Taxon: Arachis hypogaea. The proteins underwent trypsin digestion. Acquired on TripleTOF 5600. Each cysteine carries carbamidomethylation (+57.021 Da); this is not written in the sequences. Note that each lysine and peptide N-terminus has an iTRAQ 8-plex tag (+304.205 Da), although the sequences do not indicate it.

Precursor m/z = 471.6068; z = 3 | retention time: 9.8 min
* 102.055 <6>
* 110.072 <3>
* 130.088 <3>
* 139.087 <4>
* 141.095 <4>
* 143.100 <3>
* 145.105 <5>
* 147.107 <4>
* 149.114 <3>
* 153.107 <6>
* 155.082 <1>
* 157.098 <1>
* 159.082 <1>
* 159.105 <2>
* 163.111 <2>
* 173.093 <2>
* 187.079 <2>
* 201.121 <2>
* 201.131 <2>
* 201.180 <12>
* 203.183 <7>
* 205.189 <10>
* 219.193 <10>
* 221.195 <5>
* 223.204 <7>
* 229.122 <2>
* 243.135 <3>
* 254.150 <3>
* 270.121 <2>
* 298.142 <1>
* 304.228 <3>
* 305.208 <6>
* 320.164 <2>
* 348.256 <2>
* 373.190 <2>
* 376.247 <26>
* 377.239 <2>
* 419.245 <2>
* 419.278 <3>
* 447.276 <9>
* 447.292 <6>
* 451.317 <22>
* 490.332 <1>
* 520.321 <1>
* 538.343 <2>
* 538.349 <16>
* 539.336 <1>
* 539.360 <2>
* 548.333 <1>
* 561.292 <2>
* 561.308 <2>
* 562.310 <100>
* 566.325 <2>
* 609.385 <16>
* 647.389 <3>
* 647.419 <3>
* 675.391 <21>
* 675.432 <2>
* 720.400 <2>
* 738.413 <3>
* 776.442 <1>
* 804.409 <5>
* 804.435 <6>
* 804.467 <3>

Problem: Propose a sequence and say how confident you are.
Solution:
1) AADLEASK, probability 99%

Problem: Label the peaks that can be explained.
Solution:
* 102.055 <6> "immonium E"
* 110.072 <3> "?"
* 130.088 <3> "?"
* 139.087 <4> "?"
* 141.095 <4> "?"
* 143.100 <3> "?"
* 145.105 <5> "?"
* 147.107 <4> "?"
* 149.114 <3> "?"
* 153.107 <6> "?"
* 155.082 <1> "?"
* 157.098 <1> "?"
* 159.082 <1> "?"
* 159.105 <2> "?"
* 163.111 <2> "?"
* 173.093 <2> "?"
* 187.079 <2> "?"
* 201.121 <2> "?"
* 201.131 <2> "?"
* 201.180 <12> "?"
* 203.183 <7> "?"
* 205.189 <10> "?"
* 219.193 <10> "?"
* 221.195 <5> "?"
* 223.204 <7> "?"
* 229.122 <2> "?"
* 243.135 <3> "LE internal"
* 254.150 <3> "?"
* 270.121 <2> "?"
* 298.142 <1> "?"
* 304.228 <3> "?"
* 305.208 <6> "whole tag"
* 320.164 <2> "?"
* 348.256 <2> "a1"
* 373.190 <2> "?"
* 376.247 <26> "b1"
* 377.239 <2> "?"
* 419.245 <2> "?"
* 419.278 <3> "?"
* 447.276 <9> "?"
* 447.292 <6> "b2"
* 451.317 <22> "y1"
* 490.332 <1> "?"
* 520.321 <1> "?"
* 538.343 <2> "?"
* 538.349 <16> "y2"
* 539.336 <1> "?"
* 539.360 <2> "?"
* 548.333 <1> "?"
* 561.292 <2> "?"
* 561.308 <2> "?"
* 562.310 <100> "b3"
* 566.325 <2> "?"
* 609.385 <16> "y3"
* 647.389 <3> "?"
* 647.419 <3> "?"
* 675.391 <21> "b4"
* 675.432 <2> "?"
* 720.400 <2> "?"
* 738.413 <3> "?"
* 776.442 <1> "a5"
* 804.409 <5> "?"
* 804.435 <6> "b5"
* 804.467 <3> "?"

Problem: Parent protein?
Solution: EF-hand domain-containing protein (Ahy_A01g003983, A0A445EUE7), residues 477 to 484; it is shared, with other genes numbering 1.

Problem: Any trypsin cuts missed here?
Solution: No missed cleavages.